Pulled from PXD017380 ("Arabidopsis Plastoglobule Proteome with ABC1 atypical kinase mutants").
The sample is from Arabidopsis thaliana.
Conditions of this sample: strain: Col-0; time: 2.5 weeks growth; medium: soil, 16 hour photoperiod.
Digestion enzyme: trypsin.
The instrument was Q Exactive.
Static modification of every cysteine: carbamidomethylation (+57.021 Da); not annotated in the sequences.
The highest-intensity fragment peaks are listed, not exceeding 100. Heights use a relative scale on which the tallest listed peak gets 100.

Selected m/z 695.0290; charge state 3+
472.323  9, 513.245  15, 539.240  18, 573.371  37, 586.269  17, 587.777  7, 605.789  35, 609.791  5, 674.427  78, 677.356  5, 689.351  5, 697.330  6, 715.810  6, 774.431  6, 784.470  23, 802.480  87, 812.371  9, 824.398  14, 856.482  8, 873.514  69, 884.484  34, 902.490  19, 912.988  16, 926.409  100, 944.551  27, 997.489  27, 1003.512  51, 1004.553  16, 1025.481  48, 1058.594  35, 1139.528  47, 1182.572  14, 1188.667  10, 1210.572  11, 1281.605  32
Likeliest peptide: [Formyl]-TWGGRPENVNAAQTTLLAR
Probability: 0.50
Runners-up: T[Formyl]WGGRPENVNAAQTTLLAR (prob. 0.35)
These differ only in where the modification sits.
Species: Arabidopsis thaliana
Assignments, taking the likeliest candidate:
- b_8, 926.409
- y_7, 802.480
- y_6, 674.427
- y_8, 873.514
- b_9, 1025.481
- b_10, 1139.528
- y_5, 573.371
- b_11 2+, 605.789
- y_10, 1058.594
- y_17 2+, 884.484
- b_12, 1281.605
- y_9, 944.551
- a_9, 997.489
- y_7-H2O, 784.470
- b_5, 586.269
- b_9 2+, 513.245
- a_11, 1182.572
- b_11, 1210.572
- y_4, 472.323
- b_7, 812.371
- y_8-NH3, 856.482
- prec-NH3 3+, 689.351